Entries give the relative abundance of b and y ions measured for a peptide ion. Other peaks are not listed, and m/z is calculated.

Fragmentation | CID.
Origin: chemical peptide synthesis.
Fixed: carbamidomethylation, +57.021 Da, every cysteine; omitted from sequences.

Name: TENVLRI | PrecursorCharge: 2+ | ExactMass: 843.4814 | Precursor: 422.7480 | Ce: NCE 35
"mz","Abundance","Ion"
"132.102","30","y1"
"231.098","460","b2"
"288.203","120","y2"
"307.703","20","y5²⁺"
"345.140","100","b3"
"357.201","430","b6²⁺"
"372.224","10","y6²⁺"
"401.287","360","y3"
"444.209","140","b4"
"500.355","150","y4"
"557.293","40","b5"
"614.398","1000","y5"
"713.394","130","b6"
"743.441","10","y6"

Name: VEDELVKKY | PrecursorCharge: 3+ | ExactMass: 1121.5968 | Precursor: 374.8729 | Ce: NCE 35
"mz","Abundance","Ion"
"182.081","10","y1"
"229.118","90","b2"
"325.715","50","y5²⁺"
"344.145","20","b3"
"390.237","60","y6²⁺"
"438.271","20","y3"
"447.750","540","y7²⁺"
"512.271","1000","y8²⁺"
"537.340","10","y4"

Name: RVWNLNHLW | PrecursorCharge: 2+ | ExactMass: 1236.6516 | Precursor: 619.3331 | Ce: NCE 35
"mz","Abundance","Ion"
"205.097","20","y1"
"318.181","60","y2"
"442.256","10","b3"
"455.240","30","y3"
"460.746","1000","b7²⁺"
"517.288","660","b8²⁺"
"556.299","20","b4"
"569.283","20","y4"
"669.383","40","b5"
"783.426","170","b6"
"920.485","210","b7"
"1033.569","20","b8"

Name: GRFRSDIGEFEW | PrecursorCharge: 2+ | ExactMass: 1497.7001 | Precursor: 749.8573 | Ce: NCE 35
"mz","Abundance","Ion"
"334.140","80","y2"
"360.183","420","b6²⁺"
"361.198","20","b3"
"416.725","30","b7²⁺"
"445.236","100","b8²⁺"
"481.208","50","y3"
"509.757","750","b9²⁺"
"517.299","140","b4"
"569.762","130","y9²⁺"
"583.291","240","b10²⁺"
"604.331","40","b5"
"647.812","1000","b11²⁺"
"667.272","20","y5"
"719.358","620","b6"
"721.347","50","y11²⁺"
"780.356","250","y6"
"832.442","30","b7"
"889.464","20","b8"
"982.415","10","y8"
"1018.506","20","b9"
"1138.516","20","y9"
"1285.585","70","y10"

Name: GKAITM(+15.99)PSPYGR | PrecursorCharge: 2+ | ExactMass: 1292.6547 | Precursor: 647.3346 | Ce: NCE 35
"mz","Abundance","Ion"
"186.124","30","b2"
"232.140","20","y2"
"257.161","40","b3"
"370.245","150","b4"
"395.204","10","y3"
"412.192","20","y7²⁺"
"462.716","30","y8²⁺"
"471.293","70","b5"
"492.257","120","y4"
"519.258","20","y9²⁺"
"554.776","240","y10²⁺"
"579.289","40","y5"
"618.328","240","b6"
"618.824","70","y11²⁺"
"676.341","1000","y6"
"802.413","40","b8"
"823.377","240","y7"
"924.424","510","y8"
"1037.508","150","y9"
"1062.529","20","b10"
"1108.546","200","y10"
"1119.550","20","b11"

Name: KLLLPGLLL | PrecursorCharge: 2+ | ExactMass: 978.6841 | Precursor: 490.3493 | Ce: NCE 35
"mz","Abundance","Ion"
"242.186","10","b2"
"245.186","190","y2"
"355.270","170","b3"
"368.260","50","b7²⁺"
"415.292","20","y4"
"424.802","400","b8²⁺"
"468.354","1000","b4"
"512.344","950","y5"
"565.407","20","b5"
"622.429","20","b6"
"625.428","200","y6"
"735.513","560","b7"
"738.512","30","y7"
"848.597","700","b8"

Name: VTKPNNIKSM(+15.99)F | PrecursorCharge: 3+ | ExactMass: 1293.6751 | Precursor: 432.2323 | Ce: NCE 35
"mz","Abundance","Ion"
"166.086","92","y1"
"201.123","82","b2"
"321.170","31","y5²⁺"
"327.682","41","b6²⁺"
"378.191","20","y6²⁺"
"384.224","112","b7²⁺"
"400.154","31","y3"
"426.271","163","b4"
"483.739","41","y8²⁺"
"528.249","296","y4"
"540.314","20","b5"
"547.787","745","y9²⁺"
"565.305","408","b10²⁺"
"598.311","1000","y10²⁺"
"641.333","41","y5"
"654.357","82","b6"
"767.441","20","b7"
"966.471","31","y8"

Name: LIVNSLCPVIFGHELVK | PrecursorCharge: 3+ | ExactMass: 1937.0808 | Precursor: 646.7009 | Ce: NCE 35
"mz","Abundance","Ion"
"227.175","70","b2"
"326.244","20","b3"
"527.319","10","b5"
"569.835","20","y10²⁺"
"682.388","10","y6"
"706.392","70","y12²⁺"
"749.908","90","y13²⁺"
"806.929","260","y14²⁺"
"829.457","20","y7"
"856.464","1000","y15²⁺"
"913.006","30","y16²⁺"

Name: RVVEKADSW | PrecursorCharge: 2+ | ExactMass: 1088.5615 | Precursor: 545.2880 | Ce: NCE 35
"mz","Abundance","Ion"
"205.097","356","y1"
"256.177","82","b2"
"292.129","575","y2"
"306.695","14","b5²⁺"
"342.214","96","b6²⁺"
"355.245","356","b3"
"368.169","41","y6²⁺"
"399.727","630","b7²⁺"
"407.156","68","y3"
"443.243","685","b8²⁺"
"467.237","27","y8²⁺"
"478.193","55","y4"
"484.288","685","b4"
"606.288","164","y5"
"612.383","548","b5"
"683.420","438","b6"
"735.331","68","y6"
"798.447","1000","b7"
"834.399","55","y7"
"885.479","178","b8"
"933.468","55","y8"

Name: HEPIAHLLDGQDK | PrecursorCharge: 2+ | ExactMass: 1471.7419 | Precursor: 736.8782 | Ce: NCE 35
"mz","Abundance","Ion"
"262.140","20","y2"
"267.109","260","b2"
"447.220","240","y4"
"477.246","30","b4"
"548.283","50","b5"
"555.301","10","y10²⁺"
"562.247","50","y5"
"603.828","240","y11²⁺"
"606.312","20","b11²⁺"
"663.826","220","b12²⁺"
"668.349","110","y12²⁺"
"675.331","60","y6"
"685.342","50","b6"
"788.415","50","y7"
"798.426","30","b7"
"911.510","60","b8"
"925.474","80","y8"
"996.511","70","y9"
"1026.537","270","b9"
"1109.595","10","y10"
"1206.648","1000","y11"
"1326.644","40","b12"
"1335.690","30","y12"

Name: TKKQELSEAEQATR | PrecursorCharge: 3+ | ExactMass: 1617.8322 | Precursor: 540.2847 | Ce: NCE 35
"mz","Abundance","Ion"
"175.119","80","y1"
"230.150","90","b2"
"238.135","30","y4²⁺"
"243.655","20","b4²⁺"
"276.167","180","y2"
"302.656","20","y5²⁺"
"308.177","10","b5²⁺"
"338.175","60","y6²⁺"
"347.204","400","y3"
"358.245","30","b3"
"364.719","200","b6²⁺"
"402.696","20","y7²⁺"
"408.235","140","b7²⁺"
"446.212","80","y8²⁺"
"472.756","290","b8²⁺"
"475.262","710","y4"
"486.303","110","b4"
"502.754","200","y9²⁺"
"508.275","320","b9²⁺"
"567.275","10","y10²⁺"
"572.796","220","b10²⁺"
"604.305","760","y5"
"615.346","100","b5"
"631.305","30","y11²⁺"
"636.825","130","b11²⁺"
"672.344","170","b12²⁺"
"675.342","1000","y6"
"695.352","650","y12²⁺"
"722.868","140","b13²⁺"
"728.430","220","b6"
"759.400","20","y13²⁺"
"804.385","240","y7"
"815.462","90","b7"
"891.417","260","y8"
"944.505","80","b8"
"1004.501","20","y9"
"1015.542","50","b9"
"1144.584","30","b10"

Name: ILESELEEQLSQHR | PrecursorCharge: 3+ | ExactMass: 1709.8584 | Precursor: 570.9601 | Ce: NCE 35
"mz","Abundance","Ion"
"227.175","60","b2"
"513.752","10","y8²⁺"
"527.268","10","y4"
"634.815","20","y10²⁺"
"678.331","80","y11²⁺"
"742.852","1000","y12²⁺"
"799.394","160","y13²⁺"

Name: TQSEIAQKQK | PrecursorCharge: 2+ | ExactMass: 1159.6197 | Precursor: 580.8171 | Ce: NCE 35
"mz","Abundance","Ion"
"230.114","310","b2"
"275.171","80","y2"
"317.146","60","b3"
"358.227","30","y6²⁺"
"403.266","150","y3"
"443.735","20","b8²⁺"
"446.188","100","b4"
"466.264","360","y8²⁺"
"507.764","50","b9²⁺"
"530.293","80","y9²⁺"
"531.325","310","y4"
"559.272","310","b5"
"602.362","450","y5"
"630.309","30","b6"
"715.446","300","y6"
"758.368","50","b7"
"844.489","190","y7"
"886.463","50","b8"
"931.521","1000","y8"
"1014.521","140","b9"

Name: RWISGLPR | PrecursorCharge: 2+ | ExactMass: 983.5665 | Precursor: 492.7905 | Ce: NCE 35
"mz","Abundance","Ion"
"175.119","140","y1"
"272.172","160","y2"
"343.188","20","b2"
"385.256","30","y3"
"405.735","10","b7²⁺"
"442.277","70","y4"
"456.272","60","b3"
"529.309","200","y5"
"543.304","30","b4"
"600.325","110","b5"
"642.393","340","y6"
"713.409","1000","b6"
"810.462","180","b7"
"828.473","790","y7"